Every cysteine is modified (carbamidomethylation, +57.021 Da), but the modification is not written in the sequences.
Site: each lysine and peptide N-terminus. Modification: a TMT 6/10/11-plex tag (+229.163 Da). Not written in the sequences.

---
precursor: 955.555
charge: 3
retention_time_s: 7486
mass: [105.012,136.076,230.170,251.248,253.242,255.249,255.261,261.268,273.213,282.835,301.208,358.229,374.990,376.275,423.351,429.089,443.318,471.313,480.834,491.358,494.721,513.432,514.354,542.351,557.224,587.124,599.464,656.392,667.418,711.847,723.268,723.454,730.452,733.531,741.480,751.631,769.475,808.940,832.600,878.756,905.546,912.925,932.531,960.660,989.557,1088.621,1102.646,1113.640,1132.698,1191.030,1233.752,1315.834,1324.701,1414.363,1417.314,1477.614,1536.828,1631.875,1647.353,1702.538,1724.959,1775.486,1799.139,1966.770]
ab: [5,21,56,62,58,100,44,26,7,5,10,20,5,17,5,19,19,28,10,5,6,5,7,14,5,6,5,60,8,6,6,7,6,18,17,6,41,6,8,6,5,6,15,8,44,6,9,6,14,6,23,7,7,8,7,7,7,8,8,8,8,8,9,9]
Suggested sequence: AGIANLYGIAGSTNVTGDQVKK
Certainty: near certain
PTMs: only the fixed ones
Precursor neutral mass: 2863.643 Da
Order taken from the database: A10-V15, G17-D18
Marked peaks:
136.076 immonium Y
230.170 tag ion
273.213 a1
301.208 b1
358.229 b2
376.275 y1
443.318 a3
471.313 b3
480.834 y4^2+
514.354 a4
542.351 b4
656.392 b5
733.531 y2
741.480 a6
769.475 b6
832.600 y3
932.531 b7
960.660 y4
989.557 b8
1102.646 b9
1132.698 y6
1233.752 y7
1631.875 b15

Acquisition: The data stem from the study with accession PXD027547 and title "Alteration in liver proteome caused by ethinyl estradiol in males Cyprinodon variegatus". The sample analysed here came from Cyprinodon variegatus. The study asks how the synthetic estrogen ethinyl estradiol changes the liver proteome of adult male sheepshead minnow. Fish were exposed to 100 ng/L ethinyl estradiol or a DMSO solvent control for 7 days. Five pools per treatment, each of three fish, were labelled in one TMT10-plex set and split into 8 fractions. Conditions of this sample: run type: fraction series; material: liver; sex: male; TMT mix: 5 ethinyl estradiol 100 ng/L pools and 5 solvent control (DMSO) pools; time: 7 days exposure. Enzymatic digestion was performed using trypsin. Mass spectrometer used: LTQ Orbitrap Elite.